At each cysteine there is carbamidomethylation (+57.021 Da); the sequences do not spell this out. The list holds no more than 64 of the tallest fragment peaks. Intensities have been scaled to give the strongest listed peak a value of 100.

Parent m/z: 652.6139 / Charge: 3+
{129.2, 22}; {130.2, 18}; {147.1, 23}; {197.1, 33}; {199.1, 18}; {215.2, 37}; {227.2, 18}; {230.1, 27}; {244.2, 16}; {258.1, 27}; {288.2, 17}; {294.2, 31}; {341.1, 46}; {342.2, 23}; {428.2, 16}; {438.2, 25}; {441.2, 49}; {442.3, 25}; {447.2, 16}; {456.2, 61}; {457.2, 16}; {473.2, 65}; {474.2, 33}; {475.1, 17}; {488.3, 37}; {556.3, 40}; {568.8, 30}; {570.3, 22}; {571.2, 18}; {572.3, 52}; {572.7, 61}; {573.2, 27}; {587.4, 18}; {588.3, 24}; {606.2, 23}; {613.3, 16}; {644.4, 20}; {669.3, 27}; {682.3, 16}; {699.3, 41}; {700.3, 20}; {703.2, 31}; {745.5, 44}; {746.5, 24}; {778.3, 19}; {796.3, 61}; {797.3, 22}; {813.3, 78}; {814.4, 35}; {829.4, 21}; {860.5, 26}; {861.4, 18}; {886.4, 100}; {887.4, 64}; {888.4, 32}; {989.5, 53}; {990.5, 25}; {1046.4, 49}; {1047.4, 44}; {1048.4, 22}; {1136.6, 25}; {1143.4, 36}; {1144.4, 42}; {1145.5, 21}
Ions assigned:
y1	147.1
b2	244.2
y2	294.2
b3-H2O	341.1
y3	441.2
b8-NH3++ or b8-H2O++	447.2
b8++ or b4-NH3	456.2
b4	473.2
y4	556.3
b5	570.3
y9++	572.7
b11++	644.4
y5	669.3
b6-NH3	682.3
b6	699.3
b6 13C	700.3
b7-NH3	796.3
b7-NH3 13C	797.3
b7	813.3
b7 13C	814.4
y6	829.4
y7	886.4
y7 13C	887.4
y8	1046.4
y9	1143.4
ID: KDDNPENPCGCIDFFK (99%)
Modifications: only the fixed ones
Molecular formula: C83H122N22O29S2
Error: +0.5 ppm
Explained intensity: 49%
Bonds covered: 13 of 15
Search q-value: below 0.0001
Protein match: Uncharacterized protein (Tery_4045, Q10XG5)
Position in protein: 127-142
Measured neutral mass: 1954.820 Da

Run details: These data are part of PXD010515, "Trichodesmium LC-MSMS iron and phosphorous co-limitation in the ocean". The sample was prepared from Trichodesmium erythraeum IMS101. Sample details: strain: IMS101. Protease used: trypsin. The mass spectrometer was Orbitrap Fusion. Fragment m/z values are accurate only to about 0.5.